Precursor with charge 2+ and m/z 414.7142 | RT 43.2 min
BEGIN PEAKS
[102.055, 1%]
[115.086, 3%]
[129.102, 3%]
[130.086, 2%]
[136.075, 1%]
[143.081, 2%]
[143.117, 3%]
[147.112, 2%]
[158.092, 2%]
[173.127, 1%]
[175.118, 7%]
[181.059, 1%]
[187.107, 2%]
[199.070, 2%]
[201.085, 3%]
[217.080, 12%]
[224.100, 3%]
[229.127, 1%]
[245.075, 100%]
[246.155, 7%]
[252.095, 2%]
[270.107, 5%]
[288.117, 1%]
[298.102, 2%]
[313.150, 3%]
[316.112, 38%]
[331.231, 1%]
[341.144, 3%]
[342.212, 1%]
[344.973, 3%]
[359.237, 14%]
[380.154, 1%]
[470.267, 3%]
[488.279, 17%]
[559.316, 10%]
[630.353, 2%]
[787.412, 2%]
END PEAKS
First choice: NEPEAIR
Certainty: 0.75
Ion assignments:
mz,ion
488.279,y4
359.237,y3
175.118,y1
341.144,b3
313.150,a3
470.267,y4-H2O
158.092,y1-NH3
342.212,y3-NH3
102.055,imm E

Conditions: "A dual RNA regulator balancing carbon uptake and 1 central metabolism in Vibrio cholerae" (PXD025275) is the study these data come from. In terms of species, the sample is from Vibrio cholerae O1 biovar El Tor str. N16961. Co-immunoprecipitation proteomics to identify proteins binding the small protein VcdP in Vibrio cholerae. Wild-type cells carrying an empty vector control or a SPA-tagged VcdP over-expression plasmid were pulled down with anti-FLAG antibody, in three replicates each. Sample conditions: material: cell lysate immunoprecipitate; genotype: wild type with SPA-tagged vcdP over-expression plasmid; treatment: anti-FLAG pull-down; medium: LB; time: mid-log phase. Proteins were digested with trypsin. For these measurements the instrument was Q Exactive Plus and fragmentation was done by HCD.